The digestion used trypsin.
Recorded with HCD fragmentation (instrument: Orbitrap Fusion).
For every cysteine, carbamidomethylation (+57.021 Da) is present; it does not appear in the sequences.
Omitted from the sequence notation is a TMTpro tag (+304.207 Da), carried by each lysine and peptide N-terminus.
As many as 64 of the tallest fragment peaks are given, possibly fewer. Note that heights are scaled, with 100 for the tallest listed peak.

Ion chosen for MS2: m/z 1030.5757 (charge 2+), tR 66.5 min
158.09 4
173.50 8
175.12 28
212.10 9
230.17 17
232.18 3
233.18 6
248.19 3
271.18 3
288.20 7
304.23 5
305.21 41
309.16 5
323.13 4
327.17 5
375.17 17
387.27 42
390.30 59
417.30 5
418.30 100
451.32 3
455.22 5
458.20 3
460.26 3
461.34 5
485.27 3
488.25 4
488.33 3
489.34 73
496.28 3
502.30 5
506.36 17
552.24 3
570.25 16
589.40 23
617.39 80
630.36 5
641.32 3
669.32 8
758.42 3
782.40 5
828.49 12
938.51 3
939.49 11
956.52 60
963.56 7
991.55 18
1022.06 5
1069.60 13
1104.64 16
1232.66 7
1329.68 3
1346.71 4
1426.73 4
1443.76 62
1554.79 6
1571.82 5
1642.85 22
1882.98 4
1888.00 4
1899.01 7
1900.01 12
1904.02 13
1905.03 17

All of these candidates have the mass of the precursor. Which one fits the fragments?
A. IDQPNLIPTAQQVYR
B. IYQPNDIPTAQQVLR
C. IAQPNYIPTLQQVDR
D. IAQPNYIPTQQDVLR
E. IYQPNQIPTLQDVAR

IAQPNYIPTQQDVLR, candidate D.

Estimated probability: 0.99
Peak identities:
158.09 → y(1)-NH3
175.12 → y(1)
212.10 → internal PN
271.18 → y(2)-NH3
288.20 → y(2)
305.21 → cleaved tag
309.16 → internal PTQ-H2O
327.17 → internal PTQ
375.17 → internal PNY
387.27 → y(3)
390.30 → a(1)
418.30 → b(1)
455.22 → internal PTQQ
461.34 → a(2)
485.27 → y(4)-NH3
488.25 → internal PNYI
489.34 → b(2)
502.30 → y(4)
570.25 → internal PTQQD
589.40 → a(3)
617.39 → b(3)
630.36 → y(5)
669.32 → internal PTQQDV
758.42 → y(6)
828.49 → b(5)
938.51 → y(8)-H2O
939.49 → y(8)-NH3
956.52 → y(8)
963.56 → a(6)
991.55 → b(6)
1022.06 → precursor-NH3^2
1069.60 → y(9)
1104.64 → b(7)
1232.66 → y(10)
1329.68 → y(11)-NH3
1346.71 → y(11)
1426.73 → y(12)-NH3
1443.76 → y(12)
1554.79 → y(13)-NH3
1571.82 → y(13)
1642.85 → y(14)